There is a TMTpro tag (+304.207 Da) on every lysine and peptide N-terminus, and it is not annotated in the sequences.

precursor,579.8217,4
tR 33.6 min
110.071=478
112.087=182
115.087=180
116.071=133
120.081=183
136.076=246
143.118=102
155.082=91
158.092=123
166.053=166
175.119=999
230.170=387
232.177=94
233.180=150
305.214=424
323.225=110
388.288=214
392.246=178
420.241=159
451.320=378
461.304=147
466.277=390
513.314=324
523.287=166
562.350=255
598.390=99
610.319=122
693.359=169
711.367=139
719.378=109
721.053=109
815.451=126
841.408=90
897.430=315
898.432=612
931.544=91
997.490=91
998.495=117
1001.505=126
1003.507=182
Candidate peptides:
1. DMTGKEDVYRGPAIR (fairly high)
Mods: only the fixed ones
Formula: C88[13C]14H168N24[15N]4O30S
Precursor error: +1.0 ppm
Bond coverage: 4 of 14
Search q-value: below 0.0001
From protein: Coatomer subunit gamma-2 (COPG2, Q9UBF2)
Protein positions: 112-126
Neutral mass: 2315.258 Da
Identified fragments: 112.09: Imm-R-NH3, 136.08: Imm-Y, 158.09: y_1-NH3, 175.12: y_1, 305.21: tag ion, 392.25: a_1, 420.24: b_1, 466.28: y_8++, 513.31: y_5, 523.29: a_2, 693.36: b_7++, 815.45: y_7-NH3, 931.54: y_8

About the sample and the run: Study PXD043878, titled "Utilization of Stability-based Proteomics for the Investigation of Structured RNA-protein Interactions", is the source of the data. The sample derives from Homo sapiens. Protease: trypsin. Precursors were fragmented using HCD; instrument: Orbitrap Exploris 480.